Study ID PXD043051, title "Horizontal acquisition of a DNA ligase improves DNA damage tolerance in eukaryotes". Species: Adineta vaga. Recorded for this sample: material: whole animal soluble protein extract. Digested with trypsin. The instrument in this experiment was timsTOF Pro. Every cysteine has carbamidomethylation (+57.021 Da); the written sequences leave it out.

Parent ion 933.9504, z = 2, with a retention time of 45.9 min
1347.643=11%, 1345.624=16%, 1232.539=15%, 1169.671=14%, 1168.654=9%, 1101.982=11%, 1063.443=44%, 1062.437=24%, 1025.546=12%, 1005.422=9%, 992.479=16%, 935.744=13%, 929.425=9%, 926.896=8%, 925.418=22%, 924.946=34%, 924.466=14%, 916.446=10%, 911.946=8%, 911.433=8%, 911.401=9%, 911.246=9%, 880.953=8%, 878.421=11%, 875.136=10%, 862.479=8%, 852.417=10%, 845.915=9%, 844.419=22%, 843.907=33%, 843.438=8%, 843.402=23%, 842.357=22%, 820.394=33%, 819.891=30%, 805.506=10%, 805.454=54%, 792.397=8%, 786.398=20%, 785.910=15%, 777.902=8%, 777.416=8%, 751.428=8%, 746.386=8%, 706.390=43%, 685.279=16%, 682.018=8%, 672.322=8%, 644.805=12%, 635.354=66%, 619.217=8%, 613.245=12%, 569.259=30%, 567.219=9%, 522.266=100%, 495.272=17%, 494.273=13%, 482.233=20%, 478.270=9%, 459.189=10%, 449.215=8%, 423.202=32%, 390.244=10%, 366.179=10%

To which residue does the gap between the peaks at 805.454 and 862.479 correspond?
Peak-to-peak difference 57.025; matches glycine (G), residue mass 57.021.

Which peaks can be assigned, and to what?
{"y4": 482.23, "y5 +S": 569.26, "y8 +GTD": 842.36, "y9 +Y": 1005.42, "y10 +G": 1062.44, "y12 +AV": 1232.54, "y13 +L": 1345.62, "y16++ +HGV": 819.89, "b3 +LDH": 366.18, "b4 +G": 423.20, "b5 +V": 522.27, "b6 +L": 635.35, "b7 +A": 706.39, "b8 +V": 805.45, "b9 +G": 862.48, "b10 +Y": 1025.55, "b16++": 785.91, "b17++ +D": 843.40, "a5": 494.27, "parent-H2O++": 924.95, "parent-NH3++": 925.42, "y16++ M+1": 820.39, "b17++ M+1": 843.91}

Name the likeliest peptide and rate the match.
LDHGVLAVGYGTDSGKDY, 99%

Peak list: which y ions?
y4, y5, y8, y9, y10, y12, y13 and y16.